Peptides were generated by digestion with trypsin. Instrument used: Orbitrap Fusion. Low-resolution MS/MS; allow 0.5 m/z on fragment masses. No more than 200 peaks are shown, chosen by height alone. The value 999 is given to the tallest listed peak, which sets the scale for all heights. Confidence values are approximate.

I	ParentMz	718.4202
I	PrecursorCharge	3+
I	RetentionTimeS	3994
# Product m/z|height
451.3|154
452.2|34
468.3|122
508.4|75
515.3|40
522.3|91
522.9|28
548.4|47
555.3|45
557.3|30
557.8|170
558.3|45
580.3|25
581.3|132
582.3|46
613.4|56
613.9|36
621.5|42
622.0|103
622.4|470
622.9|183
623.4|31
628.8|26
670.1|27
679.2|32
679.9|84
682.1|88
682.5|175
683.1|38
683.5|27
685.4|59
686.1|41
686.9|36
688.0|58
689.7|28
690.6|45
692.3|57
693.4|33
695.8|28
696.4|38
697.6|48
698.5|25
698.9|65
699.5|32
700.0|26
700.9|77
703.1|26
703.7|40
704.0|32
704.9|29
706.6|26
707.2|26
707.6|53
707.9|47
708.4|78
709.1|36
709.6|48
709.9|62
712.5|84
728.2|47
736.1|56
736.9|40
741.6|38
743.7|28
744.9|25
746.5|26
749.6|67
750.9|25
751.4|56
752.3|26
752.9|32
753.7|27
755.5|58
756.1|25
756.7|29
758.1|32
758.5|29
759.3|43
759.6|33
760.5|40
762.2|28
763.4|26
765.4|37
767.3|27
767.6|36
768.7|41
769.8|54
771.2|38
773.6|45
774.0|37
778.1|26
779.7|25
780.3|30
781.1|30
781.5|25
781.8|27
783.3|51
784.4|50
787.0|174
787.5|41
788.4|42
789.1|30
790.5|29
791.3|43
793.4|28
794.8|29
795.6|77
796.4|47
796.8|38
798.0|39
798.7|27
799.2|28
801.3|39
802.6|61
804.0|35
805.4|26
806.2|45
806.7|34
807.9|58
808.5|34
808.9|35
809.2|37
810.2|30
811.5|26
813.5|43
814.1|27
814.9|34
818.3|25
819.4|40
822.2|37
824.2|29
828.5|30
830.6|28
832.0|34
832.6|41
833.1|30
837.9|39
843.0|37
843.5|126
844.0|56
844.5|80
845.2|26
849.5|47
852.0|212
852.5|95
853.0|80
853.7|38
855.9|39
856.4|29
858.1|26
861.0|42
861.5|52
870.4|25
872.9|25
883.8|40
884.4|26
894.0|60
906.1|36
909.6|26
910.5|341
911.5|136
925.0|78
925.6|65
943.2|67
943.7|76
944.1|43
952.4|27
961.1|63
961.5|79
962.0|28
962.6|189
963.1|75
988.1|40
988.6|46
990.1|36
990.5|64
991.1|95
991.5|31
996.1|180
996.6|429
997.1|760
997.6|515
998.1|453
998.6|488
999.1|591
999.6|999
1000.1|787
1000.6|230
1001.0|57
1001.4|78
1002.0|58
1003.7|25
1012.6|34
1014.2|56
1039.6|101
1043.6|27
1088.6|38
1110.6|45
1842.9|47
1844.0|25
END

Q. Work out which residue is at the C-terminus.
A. Lysine, K.

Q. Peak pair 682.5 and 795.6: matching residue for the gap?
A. The spacing comes out at 113.1. That corresponds to leucine or isoleucine (L/I), residue mass 113.1.

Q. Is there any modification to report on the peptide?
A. Yes. The peptide carries the following: a TMTpro tag on the N-terminus, carbamidomethylation on C8, a TMTpro tag on K9 and a TMTpro tag on K10.

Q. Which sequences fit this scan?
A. {"(+304.21)-YITLDEAC(+57.02)K(+304.21)K(+304.21)": "confident, 99%"}

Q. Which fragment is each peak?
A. 622.4 -> y5++ | 910.5 -> b5+ | 852.0 -> b9++ | 682.5 -> b3+ | 787.0 -> y8++ | 557.8 -> y4++ | 451.3 -> y1+ | 911.5 -> b5+ M+1 | 581.3 -> b2+ | 843.5 -> y9++ | 468.3 -> b1+ | 1039.6 -> b6+ | 522.3 -> y3++ | 679.9 -> y6++ | 712.5 -> prec-H2O+++ | 795.6 -> b4+ | 796.4 -> b4+ M+1 | 582.3 -> b2+ M+1 | 1110.6 -> b7+ | 452.2 -> y1+ M+1 | 1043.6 -> y3+

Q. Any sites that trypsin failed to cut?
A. 1, namely after K9.

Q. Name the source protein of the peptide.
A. Complement C3 (C3, H9EXI6), residues 713 to 722; it is shared, with other genes numbering 1.

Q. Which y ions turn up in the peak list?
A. y1, y3, y4, y5, y6, y8 and y9.

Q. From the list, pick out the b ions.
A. b1, b2, b3, b4, b5, b6, b7 and b9.